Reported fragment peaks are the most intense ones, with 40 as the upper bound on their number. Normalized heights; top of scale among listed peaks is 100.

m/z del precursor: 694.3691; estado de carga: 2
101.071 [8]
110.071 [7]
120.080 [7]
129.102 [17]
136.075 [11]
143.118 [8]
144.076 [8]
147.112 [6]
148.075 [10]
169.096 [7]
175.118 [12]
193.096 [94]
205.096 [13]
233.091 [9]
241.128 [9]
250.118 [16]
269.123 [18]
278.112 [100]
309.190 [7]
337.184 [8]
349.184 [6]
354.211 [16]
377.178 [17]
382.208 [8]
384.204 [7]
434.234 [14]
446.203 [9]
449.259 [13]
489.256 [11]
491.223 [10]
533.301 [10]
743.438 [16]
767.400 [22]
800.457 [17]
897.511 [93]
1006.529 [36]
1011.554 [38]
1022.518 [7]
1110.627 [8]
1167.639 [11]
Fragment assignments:
175.12 y1+
434.23 y4+
533.30 y5+
743.44 y7+
800.46 y8+
897.51 y9+
449.26 y9++
1011.55 y10+
1110.63 y11+
1167.64 y12+
278.11 b2+
377.18 b3+
491.22 b4+
193.10 a1+
250.12 a2+
349.18 a3+
269.12 internal NPG
136.08 imm. Y
Best match: (cam)-YGVNPGPIVGTTR (85%)
Modifications: carbamidomethylation on the N-terminus; Calculated mass: 1386.7256 Da; Mass error: -1.4 ppm; Backbone bonds with an ion: 9 of 12; Observed mass: 1386.724 Da; Order taken from the database: P7-I8, G10-T12

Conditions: Conditions of this sample: genotype: wild type; material: lung. Proteins were digested with trypsin. Fragmentation mode: HCD.